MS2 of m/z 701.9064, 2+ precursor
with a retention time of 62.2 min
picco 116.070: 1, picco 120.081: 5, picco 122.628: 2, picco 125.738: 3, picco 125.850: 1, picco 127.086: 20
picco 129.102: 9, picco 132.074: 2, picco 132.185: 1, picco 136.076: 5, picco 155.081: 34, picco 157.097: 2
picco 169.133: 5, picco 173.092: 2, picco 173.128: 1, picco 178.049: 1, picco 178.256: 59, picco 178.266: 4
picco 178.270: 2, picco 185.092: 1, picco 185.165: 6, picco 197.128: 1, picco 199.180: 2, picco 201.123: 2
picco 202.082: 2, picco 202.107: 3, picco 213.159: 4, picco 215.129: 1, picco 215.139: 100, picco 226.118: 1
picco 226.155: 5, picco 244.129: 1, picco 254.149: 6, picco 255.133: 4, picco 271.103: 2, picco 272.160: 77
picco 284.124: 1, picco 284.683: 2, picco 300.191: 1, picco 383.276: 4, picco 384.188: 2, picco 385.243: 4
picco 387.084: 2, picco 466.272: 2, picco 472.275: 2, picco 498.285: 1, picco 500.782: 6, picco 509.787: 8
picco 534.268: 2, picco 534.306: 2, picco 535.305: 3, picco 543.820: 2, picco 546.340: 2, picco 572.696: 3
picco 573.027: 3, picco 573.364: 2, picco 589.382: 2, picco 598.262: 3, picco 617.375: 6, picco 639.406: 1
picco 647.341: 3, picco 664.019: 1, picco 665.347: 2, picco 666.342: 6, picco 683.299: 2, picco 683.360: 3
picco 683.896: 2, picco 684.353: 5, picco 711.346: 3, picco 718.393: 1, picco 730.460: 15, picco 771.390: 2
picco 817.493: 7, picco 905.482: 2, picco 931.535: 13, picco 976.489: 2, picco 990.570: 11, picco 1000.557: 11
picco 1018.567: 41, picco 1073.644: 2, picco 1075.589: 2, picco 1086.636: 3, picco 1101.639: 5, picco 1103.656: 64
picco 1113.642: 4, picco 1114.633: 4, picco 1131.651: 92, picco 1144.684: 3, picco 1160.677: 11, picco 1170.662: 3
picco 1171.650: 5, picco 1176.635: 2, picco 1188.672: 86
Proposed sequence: ILRYALSNSIGPV - secure, 99%
Precursor mass error: +0.2 ppm; Matched intensity: 76%; Organism: Homo sapiens; Measured neutral mass: 1401.798 Da
Explained peaks: 215.139: y2, 272.160: y3, 385.243: y4, 472.275: y5, 1176.635: y11, 383.276: b3, 546.340: b4, 617.375: b5, 730.460: b6, 817.493: b7, 931.535: b8, 466.272: b8^2, 1018.567: b9, 509.787: b9^2, 1131.651: b10, 1188.672: b11, 197.128: y2-H2O, 254.149: y3-H2O, 1000.557: b9-H2O, 500.782: b9-H2O^2, 1113.642: b10-H2O, 1114.633: b10-NH3, 1170.662: b11-H2O, 1171.650: b11-NH3, 199.180: a2, 589.382: a5, 990.570: a9, 1103.656: a10, 1160.677: a11, 127.086: int(GP-CO), 155.081: int(GP), 173.128: int(LS-CO), 201.123: int(LS), 202.082: int(SN), 136.076: imm. Y

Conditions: The sample under study is from Homo sapiens. Tissue lysed in CHAPS buffer; HLA-I (W6/32) and HLA-II (Tü39/L243) immunoaffinity purification, TFA elution, ultrafiltration; some ZipTip C18 desalted, others direct injection; label-free DDA on Orbitrap Fusion Lumos. Recorded for this sample: material: brain tumor tissue; clinical group: medulloblastoma; extract: HLA class II immunoprecipitation (Tü39 and L243). No enzymatic digestion preceded the measurement of these peptides. The instrument was Orbitrap Fusion Lumos, and the fragmentation method was HCD.